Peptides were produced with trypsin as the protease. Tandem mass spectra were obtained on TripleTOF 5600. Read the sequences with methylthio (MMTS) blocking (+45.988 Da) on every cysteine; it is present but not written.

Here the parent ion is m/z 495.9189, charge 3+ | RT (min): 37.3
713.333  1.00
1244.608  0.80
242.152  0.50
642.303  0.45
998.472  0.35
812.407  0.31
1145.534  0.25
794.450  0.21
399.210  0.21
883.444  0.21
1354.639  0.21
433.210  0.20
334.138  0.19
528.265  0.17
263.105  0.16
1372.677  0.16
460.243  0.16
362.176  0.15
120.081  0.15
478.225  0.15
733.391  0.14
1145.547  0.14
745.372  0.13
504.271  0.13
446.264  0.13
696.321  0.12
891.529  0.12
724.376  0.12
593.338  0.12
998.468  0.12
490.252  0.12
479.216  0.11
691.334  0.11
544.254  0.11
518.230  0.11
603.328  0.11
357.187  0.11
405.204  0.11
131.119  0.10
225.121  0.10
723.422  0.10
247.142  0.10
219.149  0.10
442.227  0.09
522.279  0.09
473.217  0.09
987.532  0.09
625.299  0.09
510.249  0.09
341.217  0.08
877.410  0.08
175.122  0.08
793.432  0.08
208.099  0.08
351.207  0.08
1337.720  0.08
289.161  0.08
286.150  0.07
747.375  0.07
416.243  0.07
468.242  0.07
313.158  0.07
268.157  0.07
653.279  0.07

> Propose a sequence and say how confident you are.
* LQVFDAVANESHR, probability 99%

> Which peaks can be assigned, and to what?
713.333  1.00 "y6"
1244.608  0.80 "y11"
242.152  0.50 "b2"
642.303  0.45 "y5"
998.472  0.35 "unknown"
812.407  0.31 "y7"
1145.534  0.25 "y10"
794.450  0.21 "unknown"
399.210  0.21 "y3"
883.444  0.21 "y8"
1354.639  0.21 "y12-18"
433.210  0.20 "y8-18^2+"
334.138  0.19 "unknown"
528.265  0.17 "y4"
263.105  0.16 "int. FD"
1372.677  0.16 "y12"
460.243  0.16 "unknown"
362.176  0.15 "int. VFD"
120.081  0.15 "F immonium"
478.225  0.15 "unknown"
733.391  0.14 "unknown"
1145.547  0.14 "unknown"
745.372  0.13 "unknown"
504.271  0.13 "unknown"
446.264  0.13 "unknown"
696.321  0.12 "y6-17"
891.529  0.12 "unknown"
724.376  0.12 "unknown"
593.338  0.12 "unknown"
998.468  0.12 "y9"
490.252  0.12 "p-17^3+"
479.216  0.11 "unknown"
691.334  0.11 "unknown"
544.254  0.11 "unknown"
518.230  0.11 "unknown"
603.328  0.11 "b5"
357.187  0.11 "unknown"
405.204  0.11 "unknown"
131.119  0.10 "unknown"
225.121  0.10 "b2-17"
723.422  0.10 "unknown"
247.142  0.10 "unknown"
219.149  0.10 "unknown"
442.227  0.09 "y8^2+"
522.279  0.09 "unknown"
473.217  0.09 "unknown"
987.532  0.09 "unknown"
625.299  0.09 "unknown"
510.249  0.09 "y4-18"
341.217  0.08 "b3"
877.410  0.08 "unknown"
175.122  0.08 "y1"
793.432  0.08 "unknown"
208.099  0.08 "unknown"
351.207  0.08 "unknown"
1337.720  0.08 "unknown"
289.161  0.08 "unknown"
286.150  0.07 "unknown"
747.375  0.07 "unknown"
416.243  0.07 "unknown"
468.242  0.07 "unknown"
313.158  0.07 "unknown"
268.157  0.07 "unknown"
653.279  0.07 "unknown"